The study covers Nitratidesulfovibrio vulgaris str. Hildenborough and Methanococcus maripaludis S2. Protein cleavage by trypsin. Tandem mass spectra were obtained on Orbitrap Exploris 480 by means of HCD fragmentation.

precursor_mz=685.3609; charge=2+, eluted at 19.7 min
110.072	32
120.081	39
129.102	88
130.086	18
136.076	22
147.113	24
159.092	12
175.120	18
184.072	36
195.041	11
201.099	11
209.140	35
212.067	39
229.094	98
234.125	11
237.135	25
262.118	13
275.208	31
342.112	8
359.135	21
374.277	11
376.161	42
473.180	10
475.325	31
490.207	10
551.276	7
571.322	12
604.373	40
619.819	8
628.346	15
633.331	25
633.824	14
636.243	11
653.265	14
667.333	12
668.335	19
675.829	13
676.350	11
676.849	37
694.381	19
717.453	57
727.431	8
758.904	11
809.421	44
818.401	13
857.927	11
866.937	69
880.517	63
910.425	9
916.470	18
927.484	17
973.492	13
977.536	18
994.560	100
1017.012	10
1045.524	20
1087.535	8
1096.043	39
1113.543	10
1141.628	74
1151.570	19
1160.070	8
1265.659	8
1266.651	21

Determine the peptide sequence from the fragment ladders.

Precursor at m/z 685.3609 and 2+, hence neutral mass 1368.707 Da.

Start at 19.018 (water plus a proton) and follow the y series from the C-terminus:
y1 147.113: +128.095 = K
y2 275.208: +128.095 = K
y3 374.277: +99.069 = V
y4 475.325: +101.048 = T
y5 604.373: +129.048 = E
y6 717.453: +113.080 = L/I
y7 880.517: +163.064 = Y
y8 994.560: +114.043 = N
y9 1141.628: +147.068 = F
Last y ion to whole peptide (MH+): 228.09 = a gap (could be M + P, or N + N, in either order)

From a start of one proton (1.007), the b ions read from the N-terminal end:
b2 229.094: +228.087 = a gap (could be M + P, or N + N, in either order)
b3 376.161: +147.067 = F
b4 490.207: +114.046 = N
b5 653.265: +163.058 = Y

That gives {228.087}FNYLETVKK; these steps do not settle the rest. Mass does not tell L from I, so L stands for either.

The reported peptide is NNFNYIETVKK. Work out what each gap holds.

NN accounts for the 228.087 gap (calc. 228.086).
Calculated mass 1368.704 Da; observed 1368.707 Da.

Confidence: probable, 85%
Lower-ranked matches: NNFNYLETVKK [unlikely, 15%]
What each peak is for the first candidate: 120.081 [immonium F], 129.102 [y(1)-H2O], 130.086 [y(1)-NH3], 136.076 [immonium Y], 147.113 [y(1)], 201.099 [a(2)], 212.067 [b(2)-NH3], 229.094 [b(2)], 234.125 [internal-NF-CO], 262.118 [internal-NF], 275.208 [y(2)], 359.135 [b(3)-NH3], 374.277 [y(3)], 376.161 [b(3)], 473.180 [b(4)-NH3], 475.325 [y(4)], 490.207 [b(4)], 571.322 [y(9)++], 604.373 [y(5)], 619.819 [y(10)-NH3++], 628.346 [y(10)++], 636.243 [b(5)-NH3], 653.265 [b(5)], 676.350 [prec-H2O++], 676.849 [prec-NH3++], 717.453 [y(6)], 880.517 [y(7)], 977.536 [y(8)-NH3], 994.560 [y(8)], 1141.628 [y(9)]